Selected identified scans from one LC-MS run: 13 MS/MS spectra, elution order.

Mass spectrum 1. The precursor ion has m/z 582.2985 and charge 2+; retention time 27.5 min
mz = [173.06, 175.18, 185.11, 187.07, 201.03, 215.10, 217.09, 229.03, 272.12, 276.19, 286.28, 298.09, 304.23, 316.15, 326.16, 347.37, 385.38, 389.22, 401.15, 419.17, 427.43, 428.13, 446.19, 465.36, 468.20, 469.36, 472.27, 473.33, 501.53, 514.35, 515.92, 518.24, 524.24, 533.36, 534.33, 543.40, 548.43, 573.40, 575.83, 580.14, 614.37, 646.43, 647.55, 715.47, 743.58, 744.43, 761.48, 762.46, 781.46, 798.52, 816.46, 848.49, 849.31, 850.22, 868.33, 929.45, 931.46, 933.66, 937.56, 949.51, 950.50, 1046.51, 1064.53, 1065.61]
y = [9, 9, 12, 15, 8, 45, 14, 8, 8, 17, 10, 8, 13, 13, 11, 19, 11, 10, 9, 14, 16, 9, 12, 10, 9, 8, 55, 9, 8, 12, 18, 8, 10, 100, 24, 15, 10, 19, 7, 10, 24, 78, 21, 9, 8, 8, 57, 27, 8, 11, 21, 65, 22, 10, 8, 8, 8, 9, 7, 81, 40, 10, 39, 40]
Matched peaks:
  175.18 y1+ +R
  276.19 y2+ +T
  347.37 y3+ +A
  446.19 y4+ +V
  533.36 y5+ +S
  646.43 y6+ +I
  761.48 y7+ +D
  848.49 y8+ +S
  949.51 y9+ +T
  1064.53 y10+ +D
  215.10 b2+ +VD
  316.15 b3+ +T
  518.24 b5+ +SD
  931.46 y9-H2O+
  1046.51 y10-H2O+
  298.09 b3-H2O+
  187.07 a2+
  573.40 p-H2O++
  534.33 y5+ isotope
  647.55 y6+ isotope
  762.46 y7+ isotope
  849.31 y8+ isotope
  950.50 y9+ isotope
Top candidate: VDTSDISVATR [very strong]
Explained intensity: 59%; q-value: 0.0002; Neutral mass: 1162.582 Da

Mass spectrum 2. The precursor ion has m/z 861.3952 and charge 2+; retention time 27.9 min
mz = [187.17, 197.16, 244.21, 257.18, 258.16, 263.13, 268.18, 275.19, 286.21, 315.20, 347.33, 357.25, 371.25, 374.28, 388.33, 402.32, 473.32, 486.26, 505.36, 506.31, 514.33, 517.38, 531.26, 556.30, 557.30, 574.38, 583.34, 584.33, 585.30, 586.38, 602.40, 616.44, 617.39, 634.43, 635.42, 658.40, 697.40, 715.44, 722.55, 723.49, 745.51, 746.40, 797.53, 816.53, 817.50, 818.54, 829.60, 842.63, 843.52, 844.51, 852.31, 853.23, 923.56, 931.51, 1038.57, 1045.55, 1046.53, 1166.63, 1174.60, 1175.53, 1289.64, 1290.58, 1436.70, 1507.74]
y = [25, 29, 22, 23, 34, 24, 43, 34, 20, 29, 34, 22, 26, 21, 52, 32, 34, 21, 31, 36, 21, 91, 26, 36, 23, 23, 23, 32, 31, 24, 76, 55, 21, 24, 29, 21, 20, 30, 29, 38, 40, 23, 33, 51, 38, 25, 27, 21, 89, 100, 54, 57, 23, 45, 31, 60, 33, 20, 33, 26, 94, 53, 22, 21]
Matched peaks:
  275.19 y2+ +QK
  388.33 y3+ +L
  517.38 y4+ +E
  616.44 y5+ +V
  745.51 y6+ +E
  816.53 y7+ +A
  931.51 y8+ +D
  1045.55 y9+ +N
  1174.60 y10+ +E
  1289.64 y11+ +D
  1436.70 y12+ +M[+15.9949]
  1507.74 y13+ +A
  286.21 b3+ +ITA
  257.18 y2-H2O+
  371.25 y3-NH3+
  514.33 y9-H2O++
  197.16 b2-H2O+
  268.18 b3-H2O+
  531.26 b5-NH3+
  187.17 a2+
  258.16 a3+
  852.31 p-H2O++
  617.39 y5+ isotope
  746.40 y6+ isotope
  1046.53 y9+ isotope
  1175.53 y10+ isotope
  1290.58 y11+ isotope
Top candidate: ITAM[+15.9949]DENDAEVELQK [very strong]
Explained intensity: 46%; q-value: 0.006; Neutral mass: 1720.776 Da

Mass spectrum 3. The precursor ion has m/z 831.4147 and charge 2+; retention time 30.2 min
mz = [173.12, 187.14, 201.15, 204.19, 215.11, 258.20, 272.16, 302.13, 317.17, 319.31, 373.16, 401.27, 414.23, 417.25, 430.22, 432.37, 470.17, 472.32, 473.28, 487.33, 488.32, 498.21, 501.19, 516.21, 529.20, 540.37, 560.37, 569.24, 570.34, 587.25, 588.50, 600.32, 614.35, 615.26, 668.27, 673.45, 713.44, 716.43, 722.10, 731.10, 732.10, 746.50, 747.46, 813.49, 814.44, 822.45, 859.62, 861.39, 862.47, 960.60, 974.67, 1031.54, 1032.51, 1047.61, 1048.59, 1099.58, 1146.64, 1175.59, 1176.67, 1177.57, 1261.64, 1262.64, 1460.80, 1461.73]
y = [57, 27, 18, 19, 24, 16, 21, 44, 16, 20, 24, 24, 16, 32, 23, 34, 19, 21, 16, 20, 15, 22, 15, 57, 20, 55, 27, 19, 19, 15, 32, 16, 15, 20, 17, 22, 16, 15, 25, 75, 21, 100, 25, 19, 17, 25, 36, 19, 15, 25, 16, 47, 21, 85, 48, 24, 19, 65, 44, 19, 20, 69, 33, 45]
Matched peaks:
  317.17 y3+ +VAK
  487.33 y5+ +AV
  746.50 y8+ +GSD
  859.62 y9+ +I
  430.22 y9++
  960.60 y10+ +T
  1047.61 y11+ +S
  1146.64 y12+ +V
  1261.64 y13+ +D
  215.11 b2+ +VD
  272.16 b3+ +G
  401.27 b4+ +E
  516.21 b5+ +D
  615.26 b6+ +V
  1175.59 b12+
  201.15 y2-NH3+
  498.21 b5-H2O+
  187.14 a2+
  373.16 a4+
  587.25 a6+
  822.45 p-H2O++
  747.46 y8+ isotope
  1048.59 y11+ isotope
  1176.67 b12+ isotope
Top candidate: VDGEDVSTIGSDAVVAK [very strong]
Explained intensity: 43%; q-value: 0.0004; Neutral mass: 1660.815 Da

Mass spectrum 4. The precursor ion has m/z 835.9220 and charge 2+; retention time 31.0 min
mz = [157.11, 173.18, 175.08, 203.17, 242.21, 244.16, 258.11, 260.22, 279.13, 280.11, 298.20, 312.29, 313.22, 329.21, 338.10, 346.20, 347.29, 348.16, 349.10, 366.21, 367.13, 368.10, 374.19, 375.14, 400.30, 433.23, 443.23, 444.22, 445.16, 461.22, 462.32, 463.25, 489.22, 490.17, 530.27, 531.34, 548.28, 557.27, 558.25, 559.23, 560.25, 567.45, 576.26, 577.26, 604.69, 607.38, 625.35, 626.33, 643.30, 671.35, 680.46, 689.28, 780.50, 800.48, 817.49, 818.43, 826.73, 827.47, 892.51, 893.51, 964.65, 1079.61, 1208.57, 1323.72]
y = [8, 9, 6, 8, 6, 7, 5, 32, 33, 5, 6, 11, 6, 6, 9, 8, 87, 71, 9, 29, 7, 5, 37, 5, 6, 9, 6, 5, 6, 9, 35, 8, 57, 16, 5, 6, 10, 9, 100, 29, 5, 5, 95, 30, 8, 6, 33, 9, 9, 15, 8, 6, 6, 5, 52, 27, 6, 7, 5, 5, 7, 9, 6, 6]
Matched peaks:
  567.45 y4+
  680.46 y5+ +L
  893.51 y7+ +NV
  964.65 y8+ +A
  1079.61 y9+ +D
  1208.57 y10+ +E
  1323.72 y11+ +D
  800.48 y13++ +LY
  892.51 b8+
  445.16 b4-H2O+
  689.28 b6-H2O+
  157.11 a2+
Top candidate: ALYDEDANVLTYRK [strong]
Explained intensity: 7%; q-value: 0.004; Neutral mass: 1669.829 Da

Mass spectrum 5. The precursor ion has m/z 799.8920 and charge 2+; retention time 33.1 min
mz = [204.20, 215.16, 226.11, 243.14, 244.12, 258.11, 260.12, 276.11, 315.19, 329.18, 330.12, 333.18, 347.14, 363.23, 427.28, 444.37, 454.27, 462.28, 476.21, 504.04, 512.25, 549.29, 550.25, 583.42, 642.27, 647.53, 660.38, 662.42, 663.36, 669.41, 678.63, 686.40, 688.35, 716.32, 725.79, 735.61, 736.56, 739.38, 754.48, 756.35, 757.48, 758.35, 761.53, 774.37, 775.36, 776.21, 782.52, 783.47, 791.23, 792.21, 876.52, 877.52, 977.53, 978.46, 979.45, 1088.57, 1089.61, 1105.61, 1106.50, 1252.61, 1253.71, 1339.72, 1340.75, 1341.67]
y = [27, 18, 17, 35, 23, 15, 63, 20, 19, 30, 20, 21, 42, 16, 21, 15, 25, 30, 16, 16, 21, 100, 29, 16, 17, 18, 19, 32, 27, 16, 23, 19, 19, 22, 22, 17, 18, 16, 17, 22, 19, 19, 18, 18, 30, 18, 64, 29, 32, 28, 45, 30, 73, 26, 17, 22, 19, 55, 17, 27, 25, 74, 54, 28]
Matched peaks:
  204.20 y2+ +GK
  333.18 y3+ +E
  462.28 y4+ +E
  549.29 y5+ +S
  662.42 y6+ +I
  775.36 y7+ +L
  876.52 y8+ +T
  977.53 y9+ +T
  1105.61 y10+ +Q
  1252.61 y11+ +F
  1339.72 y12+ +S
  260.12 b2+ +MQ
  347.14 b3+ +S
  315.19 y3-H2O+
  1088.57 y10-NH3+
  243.14 b2-NH3+
  329.18 b3-H2O+
  476.21 b4-H2O+
  791.23 p-H2O++
  550.25 y5+ isotope
  776.21 y7+ isotope
  877.52 y8+ isotope
  978.46 y9+ isotope
  1089.61 y10-NH3+ isotope
  1106.50 y10+ isotope
  1253.71 y11+ isotope
  1340.75 y12+ isotope
Top candidate: MQSFQTTLISEEGK [very strong]
Explained intensity: 56%; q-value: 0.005; Neutral mass: 1597.769 Da

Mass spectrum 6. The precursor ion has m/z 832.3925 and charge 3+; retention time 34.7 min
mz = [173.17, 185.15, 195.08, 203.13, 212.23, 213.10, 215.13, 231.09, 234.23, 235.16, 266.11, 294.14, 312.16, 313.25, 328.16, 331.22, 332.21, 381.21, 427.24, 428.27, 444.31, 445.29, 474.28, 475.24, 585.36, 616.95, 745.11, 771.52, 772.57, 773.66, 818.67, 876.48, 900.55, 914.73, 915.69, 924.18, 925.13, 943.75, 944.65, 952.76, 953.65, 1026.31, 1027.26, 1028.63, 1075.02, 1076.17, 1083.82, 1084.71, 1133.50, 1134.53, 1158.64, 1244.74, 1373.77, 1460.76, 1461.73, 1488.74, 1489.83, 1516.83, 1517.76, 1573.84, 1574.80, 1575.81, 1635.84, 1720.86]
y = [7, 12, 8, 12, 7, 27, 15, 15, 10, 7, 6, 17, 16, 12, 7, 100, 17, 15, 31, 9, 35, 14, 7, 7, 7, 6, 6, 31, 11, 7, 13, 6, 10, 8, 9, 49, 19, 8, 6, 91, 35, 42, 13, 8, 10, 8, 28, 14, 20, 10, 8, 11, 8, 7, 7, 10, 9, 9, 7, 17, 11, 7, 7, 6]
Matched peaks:
  234.23 y2+ +SK
  331.22 y3+ +P
  444.31 y4+ +L
  771.52 y7+ +PMV
  900.55 y8+ +E
  1028.63 y9+ +K
  1244.74 y11+ +SE
  1373.77 y12+ +E
  1488.74 y13+ +D
  745.11 y13++
  1635.84 y14+ +F
  818.67 y14++
  924.18 y16++ +PN
  952.76 y17++ +G
  1083.82 y19++ +DF
  1133.50 y20++ +V
  231.09 b2+ +ET
  213.10 b2-H2O+
  312.16 b3-H2O+
  203.13 a2+
  427.24 b4-H2O+ or y4-NH3+
  1026.31 y18++ or b18++
  772.57 y7+ isotope
  1489.83 y13+ isotope
Top candidate: ETVDFGPNFDESEKEPMVLPSK [very strong]
Explained intensity: 59%; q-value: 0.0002; Neutral mass: 2494.156 Da

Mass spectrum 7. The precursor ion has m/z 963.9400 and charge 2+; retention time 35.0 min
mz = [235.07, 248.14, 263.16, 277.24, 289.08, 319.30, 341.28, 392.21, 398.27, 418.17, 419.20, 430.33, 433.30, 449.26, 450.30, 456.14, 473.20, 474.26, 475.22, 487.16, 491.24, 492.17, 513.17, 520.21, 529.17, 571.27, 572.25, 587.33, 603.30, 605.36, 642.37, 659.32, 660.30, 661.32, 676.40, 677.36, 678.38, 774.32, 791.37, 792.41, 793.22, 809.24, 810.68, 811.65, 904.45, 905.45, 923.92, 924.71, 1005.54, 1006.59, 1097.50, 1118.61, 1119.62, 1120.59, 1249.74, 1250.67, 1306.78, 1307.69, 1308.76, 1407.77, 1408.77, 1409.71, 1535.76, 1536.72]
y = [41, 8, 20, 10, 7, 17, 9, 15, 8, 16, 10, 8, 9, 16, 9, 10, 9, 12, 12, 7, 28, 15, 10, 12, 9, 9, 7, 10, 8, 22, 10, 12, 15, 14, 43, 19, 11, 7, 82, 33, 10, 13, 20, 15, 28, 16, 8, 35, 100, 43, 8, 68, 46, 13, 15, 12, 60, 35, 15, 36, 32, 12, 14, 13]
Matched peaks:
  248.14 y2+ +TK
  319.30 y3+ +A
  491.24 y5+ +GD
  605.36 y6+ +N
  676.40 y7+ +A
  1005.54 y10+ +TID
  1118.61 y11+ +I
  1249.74 y12+ +M
  1306.78 y13+ +G
  1407.77 y14+ +T
  1535.76 y16+ +GA
  263.16 b2+ +DF
  392.21 b3+ +E
  449.26 b4+ +G
  520.21 b5+ +A
  678.38 b7+ +TG
  809.24 b8+ +M
  474.26 y5-NH3+
  587.33 y6-H2O+
  659.32 y7-NH3+
  774.32 y8-NH3+
  603.30 b6-H2O+
  660.30 b7-H2O+
  235.07 a2+
  791.37 y8+ or b8-H2O+
  904.45 y9+ or b9-H2O+
  677.36 y7+ isotope
  1006.59 y10+ isotope
  1119.62 y11+ isotope
  1250.67 y12+ isotope
  1307.69 y13+ isotope
  1408.77 y14+ isotope
  1536.72 y16+ isotope
Top candidate: DFEGATGMITIDANGDATK [very strong]
Explained intensity: 70%; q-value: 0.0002; Neutral mass: 1925.865 Da

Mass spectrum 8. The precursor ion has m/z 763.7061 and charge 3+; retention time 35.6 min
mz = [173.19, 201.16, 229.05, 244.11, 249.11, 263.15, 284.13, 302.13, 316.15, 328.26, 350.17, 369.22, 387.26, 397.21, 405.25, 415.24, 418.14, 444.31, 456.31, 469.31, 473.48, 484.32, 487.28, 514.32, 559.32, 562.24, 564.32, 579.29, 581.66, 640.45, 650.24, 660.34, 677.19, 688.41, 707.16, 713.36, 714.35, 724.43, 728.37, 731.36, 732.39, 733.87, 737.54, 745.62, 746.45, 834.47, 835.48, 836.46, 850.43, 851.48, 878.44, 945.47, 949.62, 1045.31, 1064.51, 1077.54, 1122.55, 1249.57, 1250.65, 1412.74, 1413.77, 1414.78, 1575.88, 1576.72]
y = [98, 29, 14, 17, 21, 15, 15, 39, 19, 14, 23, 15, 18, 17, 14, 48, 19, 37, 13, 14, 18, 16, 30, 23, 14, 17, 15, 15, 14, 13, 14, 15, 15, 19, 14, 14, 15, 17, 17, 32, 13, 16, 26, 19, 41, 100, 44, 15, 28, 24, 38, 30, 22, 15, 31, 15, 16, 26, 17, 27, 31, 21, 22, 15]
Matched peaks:
  397.21 y3+ +HIK
  640.45 y5+ +EN
  737.54 y6+ +P
  834.47 y7+ +P
  1077.54 y9+ +DQ
  1412.74 y12+ +STF
  707.16 y12++
  1575.88 y13+ +Y
  559.32 y14+++ +V
  1045.31 y18++
  201.16 b2+ +SI
  316.15 b3+ +D
  387.26 b4+ +A
  714.35 b7+ +DIV
  728.37 b13++
  484.32 b5-H2O+
  173.19 a2+
  369.22 b4-H2O+ or y6++
  835.48 y7+ isotope
  1576.72 y13+ isotope
Top candidate: SIDADIVYSTFDQPPENHIK [very strong]
Explained intensity: 37%; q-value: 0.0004; Neutral mass: 2288.096 Da

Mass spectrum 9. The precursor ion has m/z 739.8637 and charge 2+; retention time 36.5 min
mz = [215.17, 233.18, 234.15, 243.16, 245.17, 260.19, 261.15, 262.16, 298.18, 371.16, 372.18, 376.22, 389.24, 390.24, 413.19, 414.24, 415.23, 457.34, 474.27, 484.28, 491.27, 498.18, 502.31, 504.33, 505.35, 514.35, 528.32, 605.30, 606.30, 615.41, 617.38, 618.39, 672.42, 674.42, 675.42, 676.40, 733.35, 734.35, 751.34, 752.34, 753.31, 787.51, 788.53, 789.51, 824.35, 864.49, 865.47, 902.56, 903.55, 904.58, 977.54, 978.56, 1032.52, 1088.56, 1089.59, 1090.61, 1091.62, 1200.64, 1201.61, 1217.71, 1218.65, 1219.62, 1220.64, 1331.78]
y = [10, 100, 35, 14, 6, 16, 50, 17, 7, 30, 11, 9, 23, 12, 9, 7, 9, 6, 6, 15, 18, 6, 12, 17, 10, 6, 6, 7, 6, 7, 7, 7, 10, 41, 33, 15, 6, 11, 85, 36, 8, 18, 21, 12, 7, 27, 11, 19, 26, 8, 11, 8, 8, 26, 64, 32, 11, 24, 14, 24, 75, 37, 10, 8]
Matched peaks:
  376.22 y3+ +DNK
  491.27 y4+ +D
  751.34 y6+ +PY
  864.49 y7+ +I
  977.54 y8+ +L
  1090.61 y9+ +L
  1218.65 y10+ +Q
  389.24 b3+ +EMQ
  502.31 b4+ +L
  615.41 b5+ +L
  733.35 y6-H2O+
  734.35 y6-NH3+
  1331.78 y11-H2O+
  371.16 b3-H2O+
  484.28 b4-H2O+
  233.18 a2+
  243.16 b2-H2O+ or y2-H2O+
  261.15 b2+ or y2+
  1200.64 b10-H2O+ or y10-H2O+
  752.34 y6+ isotope
  865.47 y7+ isotope
  978.56 y8+ isotope
  1091.62 y9+ isotope
  1219.62 y10+ isotope
Top candidate: EMQLLIPYDDNK [very strong]
Explained intensity: 53%; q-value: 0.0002; Neutral mass: 1477.713 Da

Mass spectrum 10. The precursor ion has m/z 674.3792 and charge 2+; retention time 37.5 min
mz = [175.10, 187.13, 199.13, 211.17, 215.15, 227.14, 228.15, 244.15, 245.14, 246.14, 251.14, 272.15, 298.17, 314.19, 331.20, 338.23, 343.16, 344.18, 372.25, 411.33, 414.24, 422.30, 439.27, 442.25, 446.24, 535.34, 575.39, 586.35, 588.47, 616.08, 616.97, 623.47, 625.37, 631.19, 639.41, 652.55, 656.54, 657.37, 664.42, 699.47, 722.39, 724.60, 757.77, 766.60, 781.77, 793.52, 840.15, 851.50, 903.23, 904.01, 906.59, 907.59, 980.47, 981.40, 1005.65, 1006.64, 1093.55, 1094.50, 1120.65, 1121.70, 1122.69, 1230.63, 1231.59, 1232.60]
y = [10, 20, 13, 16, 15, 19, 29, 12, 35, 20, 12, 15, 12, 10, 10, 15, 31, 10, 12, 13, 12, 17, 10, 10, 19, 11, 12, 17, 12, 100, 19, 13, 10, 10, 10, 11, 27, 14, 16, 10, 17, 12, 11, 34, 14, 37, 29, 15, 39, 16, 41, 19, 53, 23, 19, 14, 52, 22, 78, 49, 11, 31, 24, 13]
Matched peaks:
  422.30 y3+ +FKK
  535.34 y4+ +L
  664.42 y5+ +E
  793.52 y6+ +E
  906.59 y7+ +I
  1005.65 y8+ +V
  1120.65 y9+ +D
  228.15 b2+ +VQ
  343.16 b3+ +D
  442.25 b4+ +V
  211.17 b2-NH3+
  414.24 a4+
  907.59 y7+ isotope
  1006.64 y8+ isotope
  1121.70 y9+ isotope
Top candidate: VQDVIEELFKK [very strong]
Explained intensity: 29%; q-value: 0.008; Neutral mass: 1346.744 Da

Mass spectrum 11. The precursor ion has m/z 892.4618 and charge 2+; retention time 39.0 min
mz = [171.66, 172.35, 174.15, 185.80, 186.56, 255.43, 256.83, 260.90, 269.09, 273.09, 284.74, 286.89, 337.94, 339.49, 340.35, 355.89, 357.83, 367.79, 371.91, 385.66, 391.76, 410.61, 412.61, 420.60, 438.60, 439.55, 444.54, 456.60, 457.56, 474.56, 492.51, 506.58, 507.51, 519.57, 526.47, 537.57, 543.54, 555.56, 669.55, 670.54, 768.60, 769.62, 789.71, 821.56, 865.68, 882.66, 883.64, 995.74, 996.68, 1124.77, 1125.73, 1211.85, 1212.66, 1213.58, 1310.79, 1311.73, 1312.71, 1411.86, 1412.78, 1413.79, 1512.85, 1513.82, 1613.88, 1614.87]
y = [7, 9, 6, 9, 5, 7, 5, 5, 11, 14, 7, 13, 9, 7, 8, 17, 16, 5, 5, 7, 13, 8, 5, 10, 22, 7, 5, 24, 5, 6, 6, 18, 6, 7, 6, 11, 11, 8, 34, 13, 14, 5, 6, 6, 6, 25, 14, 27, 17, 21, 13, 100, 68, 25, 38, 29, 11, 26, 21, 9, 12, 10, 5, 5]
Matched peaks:
  506.58 y4+
  669.55 y5+ +Y
  768.60 y6+ +V
  882.66 y7+ +N
  995.74 y8+ +L
  1124.77 y9+ +E
  1211.85 y10+ +S
  1310.79 y11+ +V
  1411.86 y12+ +T
  1512.85 y13+ +T
  1613.88 y14+ +T
  474.56 b5+
  789.71 b8+ +VSE
  865.68 y7-NH3+
  555.56 b6-H2O+
  507.51 y4+ isotope
  670.54 y5+ isotope
  769.62 y6+ isotope
  996.68 y8+ isotope
  1125.73 y9+ isotope
  1212.66 y10+ isotope
  1311.73 y11+ isotope
  1412.78 y12+ isotope
  1513.82 y13+ isotope
  1614.87 y14+ isotope
Top candidate: VATTTVSELNVYDMLK [very strong]
Explained intensity: 59%; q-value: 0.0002; Neutral mass: 1782.909 Da

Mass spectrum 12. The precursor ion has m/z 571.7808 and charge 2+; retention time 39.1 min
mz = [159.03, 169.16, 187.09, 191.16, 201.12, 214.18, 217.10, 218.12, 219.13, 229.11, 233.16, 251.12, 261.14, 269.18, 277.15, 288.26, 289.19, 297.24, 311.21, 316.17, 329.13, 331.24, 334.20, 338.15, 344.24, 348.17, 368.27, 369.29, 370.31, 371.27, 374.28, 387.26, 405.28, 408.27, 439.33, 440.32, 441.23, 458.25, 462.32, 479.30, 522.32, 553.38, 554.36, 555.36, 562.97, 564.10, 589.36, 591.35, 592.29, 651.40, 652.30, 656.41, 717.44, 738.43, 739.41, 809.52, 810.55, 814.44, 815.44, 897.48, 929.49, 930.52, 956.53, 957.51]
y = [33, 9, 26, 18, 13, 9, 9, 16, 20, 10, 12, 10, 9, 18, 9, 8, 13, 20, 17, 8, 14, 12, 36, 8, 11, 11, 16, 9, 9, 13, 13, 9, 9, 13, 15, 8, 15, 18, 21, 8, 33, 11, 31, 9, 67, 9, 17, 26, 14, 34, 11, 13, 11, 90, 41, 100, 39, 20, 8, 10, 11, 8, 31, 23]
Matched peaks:
  218.12 y2+ +AK
  331.24 y3+ +L
  462.32 y4+ +M
  591.35 y5+ +E
  738.43 y6+ +F
  809.52 y7+ +A
  956.53 y8+ +F
  187.09 b2+ +DA
  334.20 b3+ +F
  201.12 y2-NH3+
  169.16 b2-H2O+
  316.17 b3-H2O+
  387.26 b4-H2O+
  159.03 a2+
  405.28 b4+ or y7++
  562.97 p-H2O++
  739.41 y6+ isotope
  810.55 y7+ isotope
  957.51 y8+ isotope
Top candidate: DAFAFEMLAK [very strong]
Explained intensity: 50%; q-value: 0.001; Neutral mass: 1141.547 Da

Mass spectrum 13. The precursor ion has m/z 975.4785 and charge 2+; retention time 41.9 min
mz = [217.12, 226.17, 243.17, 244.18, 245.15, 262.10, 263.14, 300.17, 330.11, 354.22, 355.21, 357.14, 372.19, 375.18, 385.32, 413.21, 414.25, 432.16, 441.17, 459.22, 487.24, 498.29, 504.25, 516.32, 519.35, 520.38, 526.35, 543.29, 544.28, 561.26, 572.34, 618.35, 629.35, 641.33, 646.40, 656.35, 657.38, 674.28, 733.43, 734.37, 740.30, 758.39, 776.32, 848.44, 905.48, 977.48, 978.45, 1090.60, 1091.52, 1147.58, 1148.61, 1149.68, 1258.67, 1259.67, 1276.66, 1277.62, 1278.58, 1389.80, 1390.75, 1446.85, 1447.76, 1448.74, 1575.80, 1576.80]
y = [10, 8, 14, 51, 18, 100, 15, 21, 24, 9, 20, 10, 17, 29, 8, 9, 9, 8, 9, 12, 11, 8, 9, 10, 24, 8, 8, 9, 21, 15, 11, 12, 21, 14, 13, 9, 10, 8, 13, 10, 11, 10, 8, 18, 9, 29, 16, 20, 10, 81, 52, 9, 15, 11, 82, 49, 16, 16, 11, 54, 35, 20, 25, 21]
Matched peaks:
  244.18 y2+ +PK
  372.19 y3+ +Q
  519.35 y4+ +F
  618.35 y5+ +V
  733.43 y6+ +D
  848.44 y7+ +D
  977.48 y8+ +E
  1090.60 y9+ +L
  1147.58 y10+ +G
  1276.66 y11+ +E
  1389.80 y12+ +I
  1446.85 y13+ +G
  1575.80 y14+ +E
  262.10 b2+ +FN
  375.18 b3+ +L
  504.25 b4+ +E
  561.26 b5+ +G
  674.28 b6+ +I
  226.17 y2-H2O+
  354.22 y3-H2O+
  355.21 y3-NH3+
  357.14 b3-H2O+
  487.24 b4-NH3+
  543.29 b5-H2O+
  544.28 b5-NH3+
  656.35 b6-H2O+
  657.38 b6-NH3+
  646.40 a6+
  520.38 y4+ isotope
  978.45 y8+ isotope
  1091.52 y9+ isotope
  1148.61 y10+ isotope
  1277.62 y11+ isotope
  1390.75 y12+ isotope
  1447.76 y13+ isotope
  1576.80 y14+ isotope
Top candidate: FNLEGIEGLEDDVFQPK [very strong]
Explained intensity: 73%; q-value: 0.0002; Neutral mass: 1948.942 Da

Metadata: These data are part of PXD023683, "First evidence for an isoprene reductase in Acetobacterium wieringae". Pooled cell aggregates bead-beaten, 30 kDa filter washed, FASP with DTT/iodoacetamide and trypsin; nanoLC C18 30 min gradient, Orbitrap Fusion Lumos positive ESI data-dependent acquisition, label-free. Recorded for this sample: organism: enrichment culture (Acetobacterium wieringae and Comamonas sp.); material: cells; medium: H2/bicarbonate minimal medium; treatment: no isoprene; time: 10 days. The digest was prepared with trypsin. Tandem mass spectra were obtained on Orbitrap Fusion Lumos by means of HCD fragmentation. Fragment tolerance: 0.5 m/z.